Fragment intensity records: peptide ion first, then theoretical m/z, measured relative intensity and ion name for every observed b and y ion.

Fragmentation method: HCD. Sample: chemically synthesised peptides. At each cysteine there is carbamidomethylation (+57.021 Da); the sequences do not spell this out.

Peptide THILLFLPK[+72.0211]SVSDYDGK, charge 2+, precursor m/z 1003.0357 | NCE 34
147.113 [11] y1
204.134 [10] y2
239.114 [100] b2
319.161 [15] y3
352.198 [74] b3
465.282 [30] b4
482.225 [8] y4
578.366 [13] b5
684.284 [14] y6
725.434 [13] b6
870.384 [14] y8
1167.553 [38] y10
1280.637 [10] y11

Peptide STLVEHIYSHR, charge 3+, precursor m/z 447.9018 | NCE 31
175.119 [100] y1
189.087 [22] b2
312.178 [13] y2
334.174 [1] b6^2
338.182 [4] y5^2
399.210 [15] y3
406.712 [41] y6^2
471.233 [38] y7^2
520.767 [36] y8^2
530.282 [1] b5
562.273 [47] y4
577.309 [73] y9^2
627.833 [7] y10^2
667.341 [7] b6
675.357 [24] y5
812.416 [21] y6
941.459 [11] y7

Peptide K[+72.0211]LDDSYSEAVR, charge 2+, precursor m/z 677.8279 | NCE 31
175.119 [17] y1
274.187 [4] y2
314.207 [16] b2
316.150 [2] b5^2
345.224 [9] y3
429.234 [11] b3
441.198 [1] b7^2
474.267 [4] y4
544.261 [6] b4
561.299 [10] y5
631.293 [2] b5
724.362 [16] y6
811.394 [29] y7
926.421 [26] y8
1010.431 [1] b8
1041.448 [100] y9
1154.532 [25] y10

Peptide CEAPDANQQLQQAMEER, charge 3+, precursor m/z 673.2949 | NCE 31
175.119 [91] y1
282.626 [2] y4^2
290.081 [32] b2
304.162 [56] y2
318.145 [12] y5^2
361.118 [89] b3
433.204 [40] y3
458.170 [2] b4
502.745 [7] y8^2
564.245 [44] y4
566.774 [9] y9^2
573.197 [23] b5
635.282 [61] y5
644.234 [32] b6
723.344 [10] y12^2
758.277 [13] b7
763.340 [71] y6
829.384 [11] y14^2
886.336 [21] b8
891.399 [100] y7
1004.483 [51] y8
1014.395 [4] b9
1127.479 [2] b10
1132.542 [30] y9

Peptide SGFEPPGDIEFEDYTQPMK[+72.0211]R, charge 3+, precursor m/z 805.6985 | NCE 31
145.061 [11] b2
175.119 [45] y1
292.129 [38] b3
302.168 [35] y4^2
416.721 [7] y6^2
421.172 [26] b4
498.253 [8] y7^2
506.276 [5] y3
603.328 [100] y4
731.387 [43] y5
832.435 [21] y6
872.398 [3] y13^2
900.410 [13] b9
995.498 [25] y7
997.962 [33] y16^2
1029.452 [9] b10
1110.525 [4] y8
1164.528 [3] y19^2
1176.521 [7] b11
1239.567 [5] y9
1305.563 [3] b12
1386.636 [4] y10
1420.590 [4] b13

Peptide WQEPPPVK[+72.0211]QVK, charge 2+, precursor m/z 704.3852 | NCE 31
147.113 [8] y1
246.181 [4] y2
315.145 [46] b2
337.216 [1] y5^2
374.240 [7] y3
385.742 [1] y6^2
434.269 [28] y7^2
444.188 [24] b3
482.795 [34] y8^2
547.316 [1] y9^2
574.356 [11] y4
631.332 [2] b10^2
673.424 [1] y5
735.346 [1] b6
770.477 [10] y6
834.414 [2] b7
867.530 [36] y7
964.583 [100] y8
1093.625 [16] y9
1162.589 [1] b9
1261.658 [1] b10

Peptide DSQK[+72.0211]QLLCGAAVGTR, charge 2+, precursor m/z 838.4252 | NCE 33
175.119 [46] y1
203.066 [11] b2
276.167 [18] y2
331.125 [23] b3
333.188 [90] y3
432.257 [36] y4
503.294 [51] y5
531.241 [72] b4
574.331 [15] y6
631.352 [100] y7
659.299 [20] b5
772.384 [23] b6
885.468 [13] b7

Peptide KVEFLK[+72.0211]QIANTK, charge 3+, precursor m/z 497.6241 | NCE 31
147.113 [81] y1
228.171 [8] b2
248.160 [49] y2
357.213 [17] b3
362.203 [43] y3
409.245 [15] b6^2
433.241 [100] y4
437.753 [5] y7^2
494.295 [3] y8^2
504.282 [20] b4
546.325 [65] y5
617.366 [35] b5
632.351 [8] y10^2
674.383 [66] y6
817.482 [41] b6
874.499 [16] y7
945.540 [29] b7
1058.625 [2] b8

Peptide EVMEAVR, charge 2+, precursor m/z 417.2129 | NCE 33
175.119 [100] y1
229.118 [3] b2
274.187 [2] y2
345.224 [11] y3
474.267 [5] y4
704.376 [13] y6

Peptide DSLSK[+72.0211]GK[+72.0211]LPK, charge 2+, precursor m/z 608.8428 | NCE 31
147.113 [34] y1
203.066 [27] b2
244.166 [100] y2
316.150 [14] b3
357.250 [20] y3
403.182 [15] b4
407.755 [1] y6^2
451.271 [11] y7^2
507.813 [7] y8^2
557.366 [9] y4
614.387 [83] y5
660.320 [3] b6
814.503 [30] y6
860.436 [7] b7
901.535 [79] y7
973.520 [7] b8
1014.619 [9] y8

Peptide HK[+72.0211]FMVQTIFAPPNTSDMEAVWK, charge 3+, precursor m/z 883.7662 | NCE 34
147.113 [50] y1
333.192 [39] y2
338.182 [38] b2
358.183 [14] b5^2
422.213 [17] b6^2
432.261 [12] y3
472.737 [31] b7^2
485.251 [16] b3
503.298 [13] y4
616.291 [27] b4
639.295 [23] y11^2
687.822 [100] y12^2
715.360 [67] b5
843.418 [44] b6
944.466 [50] b7
1057.550 [27] b8
1066.487 [14] y9
1204.618 [11] b9
1275.655 [22] b10
1277.583 [17] y11
1374.636 [79] y12

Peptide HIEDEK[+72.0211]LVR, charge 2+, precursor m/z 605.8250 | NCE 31
175.119 [61] y1
248.114 [1] b4^2
251.150 [50] b2
274.187 [3] y2
380.193 [4] b3
387.271 [3] y3
412.693 [1] b6^2
416.232 [1] y6^2
495.220 [6] b4
518.769 [1] b8^2
716.430 [16] y5
824.378 [5] b6
831.457 [16] y6
960.500 [100] y7
1036.531 [11] b8
1073.584 [32] y8